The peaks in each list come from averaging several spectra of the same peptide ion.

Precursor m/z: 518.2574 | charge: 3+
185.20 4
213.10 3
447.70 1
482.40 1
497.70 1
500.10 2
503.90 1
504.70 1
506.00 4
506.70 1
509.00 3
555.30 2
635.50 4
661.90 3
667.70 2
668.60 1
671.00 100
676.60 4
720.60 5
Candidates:
#1 LVAC[Carbamidomethyl]TTHFYEGVR | 0.90
Modified residues: carbamidomethylation on C4
Share of listed intensity explained: 83%
Bonds covered: 3 of 12
Protein's organism: Schizosaccharomyces pombe
Residues whose order the peaks leave open: C4-R13
Fragment ions:
635.50  y10^2+
671.00  y11^2+
720.60  y12^2+
213.10  b2
661.90  y11-H2O^2+
185.20  a2

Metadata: The sample was sourced from Schizosaccharomyces pombe. The fragments were produced by CID. Expect fragment mass errors of up to 0.5 m/z.